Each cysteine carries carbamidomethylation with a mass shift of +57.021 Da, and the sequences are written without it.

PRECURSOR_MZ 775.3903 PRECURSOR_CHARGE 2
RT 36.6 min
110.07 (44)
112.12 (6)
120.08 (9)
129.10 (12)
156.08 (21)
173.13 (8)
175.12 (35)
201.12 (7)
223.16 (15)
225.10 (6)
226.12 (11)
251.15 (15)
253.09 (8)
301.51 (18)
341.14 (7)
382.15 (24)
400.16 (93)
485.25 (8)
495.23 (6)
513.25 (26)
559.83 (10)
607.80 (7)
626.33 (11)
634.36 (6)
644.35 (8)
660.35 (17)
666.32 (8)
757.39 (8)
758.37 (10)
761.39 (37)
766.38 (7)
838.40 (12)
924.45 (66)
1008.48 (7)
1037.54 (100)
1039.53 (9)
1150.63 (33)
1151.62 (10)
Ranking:
#1 FDHILYTGNGTVGR - high
Modified residues: none
Monoisotopic mass: 1548.7685 Da
Backbone bonds with an ion: 7 of 13
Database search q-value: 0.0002
Source protein: Aldehyde dehydrogenase (OGH68_33945, A0ABY6IJB9)
Taxon: Streptomyces peucetius
Observed mass: 1548.766 Da
Order not fixed by the main ion series: F1-D2, G8-G13
Peak labels:
  175.12 y1
  660.35 y7
  761.39 y8
  924.45 y9
  1037.54 y10
  1150.63 y11
  644.35 y12²⁺
  400.16 b3
  513.25 b4
  626.33 b5
  382.15 b3-H2O
  495.23 b4-H2O
  485.25 a4
  173.13 int(TV-CO)
  201.12 int(TV)
  223.16 int(HI-CO)
  225.10 int(DH-CO)
  251.15 int(HI)
  253.09 int(DH)
  110.07 H immonium
  120.08 F immonium

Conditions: This sample is of Streptomyces peucetius subsp. caesius origin. The digestion used trypsin. The peptide ions were fragmented by HCD; the mass spectrometer was Q Exactive HF.